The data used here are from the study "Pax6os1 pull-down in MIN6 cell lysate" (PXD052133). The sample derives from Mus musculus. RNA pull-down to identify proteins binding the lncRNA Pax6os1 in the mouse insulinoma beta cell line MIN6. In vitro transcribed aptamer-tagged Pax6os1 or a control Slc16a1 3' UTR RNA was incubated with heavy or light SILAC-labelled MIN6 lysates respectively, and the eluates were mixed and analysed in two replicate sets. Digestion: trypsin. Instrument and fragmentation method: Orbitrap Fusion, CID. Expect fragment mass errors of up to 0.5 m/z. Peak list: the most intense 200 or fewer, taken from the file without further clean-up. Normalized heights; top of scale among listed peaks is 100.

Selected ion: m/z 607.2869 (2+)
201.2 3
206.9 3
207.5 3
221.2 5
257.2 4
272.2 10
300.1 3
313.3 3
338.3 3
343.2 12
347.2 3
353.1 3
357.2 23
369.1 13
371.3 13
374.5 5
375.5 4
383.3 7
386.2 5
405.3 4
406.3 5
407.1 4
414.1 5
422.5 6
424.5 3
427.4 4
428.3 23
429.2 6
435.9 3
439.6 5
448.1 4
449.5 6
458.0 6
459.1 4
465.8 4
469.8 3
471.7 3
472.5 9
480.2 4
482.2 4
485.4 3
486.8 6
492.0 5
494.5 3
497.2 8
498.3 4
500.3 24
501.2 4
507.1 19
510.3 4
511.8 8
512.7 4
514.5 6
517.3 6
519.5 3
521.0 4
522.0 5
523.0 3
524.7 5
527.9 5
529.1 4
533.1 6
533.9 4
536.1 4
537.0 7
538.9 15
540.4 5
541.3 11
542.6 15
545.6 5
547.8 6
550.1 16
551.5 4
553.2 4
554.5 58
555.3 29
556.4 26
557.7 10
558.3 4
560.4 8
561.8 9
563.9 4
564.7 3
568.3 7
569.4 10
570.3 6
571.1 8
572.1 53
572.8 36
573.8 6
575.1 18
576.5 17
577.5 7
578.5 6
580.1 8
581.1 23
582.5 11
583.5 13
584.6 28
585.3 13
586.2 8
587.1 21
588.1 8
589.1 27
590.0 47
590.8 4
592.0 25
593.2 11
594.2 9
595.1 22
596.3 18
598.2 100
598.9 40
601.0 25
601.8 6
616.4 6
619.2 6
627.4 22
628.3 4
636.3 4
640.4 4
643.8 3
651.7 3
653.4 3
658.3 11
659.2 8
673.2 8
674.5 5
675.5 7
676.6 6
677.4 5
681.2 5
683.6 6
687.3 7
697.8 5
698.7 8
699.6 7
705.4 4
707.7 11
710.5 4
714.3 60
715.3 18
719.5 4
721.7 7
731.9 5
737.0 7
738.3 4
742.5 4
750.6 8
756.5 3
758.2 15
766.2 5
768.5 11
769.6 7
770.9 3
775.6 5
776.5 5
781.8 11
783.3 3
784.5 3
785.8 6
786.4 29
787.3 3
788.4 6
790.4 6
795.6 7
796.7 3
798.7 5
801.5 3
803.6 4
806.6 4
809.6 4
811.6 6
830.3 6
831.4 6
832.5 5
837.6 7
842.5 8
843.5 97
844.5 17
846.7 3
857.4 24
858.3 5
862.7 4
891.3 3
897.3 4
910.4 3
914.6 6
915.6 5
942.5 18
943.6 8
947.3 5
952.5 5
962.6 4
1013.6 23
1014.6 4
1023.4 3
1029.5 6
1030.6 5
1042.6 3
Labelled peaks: 300.1 = y2 +DR(+10), 357.2 = y3 +G, 428.3 = y4 +A, 627.4 = y6 +AQ, 714.3 = y7 +S, 843.5 = y8 +E, 942.5 = y9 +V, 1013.6 = y10 +A, 572.1 = y11(2+) +E, 201.2 = b2 +AE, 272.2 = b3 +A, 371.3 = b4 +V, 500.3 = b5 +E, 658.3 = b7 +SA, 786.4 = b8 +Q, 857.4 = b9 +A, 1029.5 = b11 +GD, 569.4 = b6-H2O, 640.4 = b7-H2O, 343.2 = a4, 598.2 = p-H2O(2+), 429.2 = y4 13C, 501.2 = b5 13C, 628.3 = y6 13C, 715.3 = y7 13C, 787.3 = b8 13C, 844.5 = y8 13C, 858.3 = b9 13C, 943.6 = y9 13C, 1014.6 = y10 13C, 1030.6 = b11 13C
Candidate peptides:
1. AEAVESAQAGDR(+10) (prob. 99%)
Elemental formula: C41[13C]6H78N12[15N]4O21
Theoretical neutral mass: 1212.5610 Da
Mass error: -1.5 ppm
Intensity explained: 32%
Cleavages seen: 11 of 11
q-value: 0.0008
Protein's organism: Mus musculus
Neutral mass: 1212.559 Da
Stretches of unproven order: none